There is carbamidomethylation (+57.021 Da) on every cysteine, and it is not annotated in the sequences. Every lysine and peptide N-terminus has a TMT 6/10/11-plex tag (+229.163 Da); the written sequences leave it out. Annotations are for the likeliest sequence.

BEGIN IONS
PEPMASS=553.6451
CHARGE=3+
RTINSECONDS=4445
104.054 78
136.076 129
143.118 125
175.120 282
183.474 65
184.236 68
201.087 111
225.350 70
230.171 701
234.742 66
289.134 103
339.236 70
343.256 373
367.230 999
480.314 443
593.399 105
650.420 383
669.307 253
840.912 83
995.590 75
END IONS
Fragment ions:
| m/z | ion |
|---|---|
| 175.120 | y1 +R |
| 669.307 | y5 |
| 367.230 | b1 +H |
| 480.314 | b2 +I |
| 593.399 | b3 +L |
| 650.420 | b4 +G |
| 289.134 | y2-NH3 |
| 339.236 | a1 |
| 201.087 | internal-AE |
| 104.054 | immonium M |
| 136.076 | immonium Y |
| 230.171 | intact tag |
Best match: HILGLNIAEYMR
Reliability: high, 99%
Mods: only the fixed ones; Calculated mass: 1657.9177 Da; Error: -2.5 ppm; Matched intensity: 80%; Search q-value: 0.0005; Taxon: Danio rerio; Order taken from the database: L5-I7, A8-M11

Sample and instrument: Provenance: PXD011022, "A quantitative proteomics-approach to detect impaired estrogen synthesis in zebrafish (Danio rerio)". The sample comes from Danio rerio. Proteolysis was carried out with trypsin. The measurements were made on Q Exactive.